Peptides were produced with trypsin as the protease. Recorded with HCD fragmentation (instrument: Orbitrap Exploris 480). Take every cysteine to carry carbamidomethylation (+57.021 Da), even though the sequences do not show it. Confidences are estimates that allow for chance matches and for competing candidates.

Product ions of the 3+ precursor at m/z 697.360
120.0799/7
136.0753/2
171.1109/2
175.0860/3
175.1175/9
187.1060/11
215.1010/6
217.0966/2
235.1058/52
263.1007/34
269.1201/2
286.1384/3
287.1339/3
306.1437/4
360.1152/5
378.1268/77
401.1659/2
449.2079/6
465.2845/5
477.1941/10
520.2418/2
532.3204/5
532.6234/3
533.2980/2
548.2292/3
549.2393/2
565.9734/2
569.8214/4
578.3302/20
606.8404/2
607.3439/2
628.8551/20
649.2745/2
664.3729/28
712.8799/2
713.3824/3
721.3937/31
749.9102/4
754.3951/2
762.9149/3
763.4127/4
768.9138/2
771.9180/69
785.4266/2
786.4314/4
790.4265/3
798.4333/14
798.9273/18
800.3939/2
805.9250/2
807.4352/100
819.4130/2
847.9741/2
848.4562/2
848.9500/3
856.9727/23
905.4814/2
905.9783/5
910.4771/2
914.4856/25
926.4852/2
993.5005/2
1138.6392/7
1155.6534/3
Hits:
1. DFDVATNATPEQIRPLFR: 0.99
Theoretical neutral mass: 2089.0593 Da; Share of listed intensity explained: 89%; Bonds covered: 11 of 17
Fragment ions:
120.0799/7 [immonium F]
136.0753/2 [unassigned]
171.1109/2 [int(VA)]
175.0860/3 [unassigned]
175.1175/9 [y1]
187.1060/11 [int(DV-CO)]
215.1010/6 [int(DV)]
217.0966/2 [unassigned]
235.1058/52 [a2]
263.1007/34 [b2]
269.1201/2 [int(ATN-H2O)]
286.1384/3 [int(DVA)]
287.1339/3 [int(ATN)]
306.1437/4 [unassigned]
360.1152/5 [b3-H2O]
378.1268/77 [b3]
401.1659/2 [unassigned]
449.2079/6 [unassigned]
465.2845/5 [y7²⁺]
477.1941/10 [b4]
520.2418/2 [unassigned]
532.3204/5 [y4]
532.6234/3 [unassigned]
533.2980/2 [unassigned]
548.2292/3 [b5]
549.2393/2 [unassigned]
565.9734/2 [unassigned]
569.8214/4 [y9-NH3²⁺]
578.3302/20 [y9²⁺]
606.8404/2 [unassigned]
607.3439/2 [unassigned]
628.8551/20 [y10²⁺]
649.2745/2 [b6]
664.3729/28 [y11²⁺]
712.8799/2 [y12-NH3²⁺]
713.3824/3 [y12-NH3²⁺+i]
721.3937/31 [y12²⁺]
749.9102/4 [unassigned]
754.3951/2 [unassigned]
762.9149/3 [y13-H2O²⁺]
763.4127/4 [y13-H2O²⁺+i]
768.9138/2 [unassigned]
771.9180/69 [y13²⁺]
785.4266/2 [unassigned]
786.4314/4 [unassigned]
790.4265/3 [unassigned]
798.4333/14 [y14-H2O²⁺]
798.9273/18 [y14-NH3²⁺]
800.3939/2 [unassigned]
805.9250/2 [unassigned]
807.4352/100 [y14²⁺]
819.4130/2 [unassigned]
847.9741/2 [unassigned]
848.4562/2 [y15-NH3²⁺]
848.9500/3 [unassigned]
856.9727/23 [y15²⁺]
905.4814/2 [y16-H2O²⁺]
905.9783/5 [unassigned]
910.4771/2 [unassigned]
914.4856/25 [y16²⁺]
926.4852/2 [unassigned]
993.5005/2 [unassigned]
1138.6392/7 [unassigned]
1155.6534/3 [y9]